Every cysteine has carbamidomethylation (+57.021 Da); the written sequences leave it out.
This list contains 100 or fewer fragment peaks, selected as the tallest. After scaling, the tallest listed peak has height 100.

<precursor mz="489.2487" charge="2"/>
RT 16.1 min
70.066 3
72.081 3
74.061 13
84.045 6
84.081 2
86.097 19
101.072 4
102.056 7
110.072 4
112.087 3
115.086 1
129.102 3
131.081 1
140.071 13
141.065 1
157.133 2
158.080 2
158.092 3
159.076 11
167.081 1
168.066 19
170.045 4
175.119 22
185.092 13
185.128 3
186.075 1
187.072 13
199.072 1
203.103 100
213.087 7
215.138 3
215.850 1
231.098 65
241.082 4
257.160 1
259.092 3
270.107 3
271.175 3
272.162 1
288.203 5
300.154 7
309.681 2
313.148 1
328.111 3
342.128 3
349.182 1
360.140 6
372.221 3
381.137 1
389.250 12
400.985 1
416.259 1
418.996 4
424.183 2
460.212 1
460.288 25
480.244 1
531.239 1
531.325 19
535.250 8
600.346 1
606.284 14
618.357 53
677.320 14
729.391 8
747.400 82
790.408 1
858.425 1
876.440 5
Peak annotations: 175.119 y1 +R; 288.203 y2 +L; 389.250 y3 +T; 460.288 y4 +A; 531.325 y5 +A; 618.357 y6 +S; 309.681 y6++; 747.400 y7 +E; 876.440 y8 +E; 231.098 b2 +TE; 360.140 b3 +E; 158.092 y1-NH3; 271.175 y2-NH3; 372.221 y3-NH3; 257.160 y5-H2O++; 600.346 y6-H2O; 729.391 y7-H2O; 858.425 y8-H2O; 213.087 b2-H2O; 342.128 b3-H2O; 74.061 a1; 203.103 a2; 480.244 prec-H2O++; 131.081 int. SA-CO; 141.065 int. SA-H2O; 159.076 int. SA; 215.138 int. TL; 241.082 int. EE-H2O; 259.092 int. EE; 84.045 imm. E-H2O; 86.097 imm. L/I; 102.056 imm. E; 112.087 imm. R-NH3
Proposed peptide: TEESAATLR
Match confidence: very high
Other contenders: nothing close
Modifications: none
Chemical formula: C39H68N12O17
Error: +0.3 ppm
Matched intensity: 76%
Backbone bonds with an ion: 8 of 8
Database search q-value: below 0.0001
Neutral mass: 976.483 Da
Residues whose order the peaks leave open: none

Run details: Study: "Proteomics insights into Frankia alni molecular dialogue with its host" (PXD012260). Sample from Frankia alni ACN14a. Experimental condition: strain: ACN14a. The enzyme used for digestion was trypsin. Note that the instrument was Q Exactive.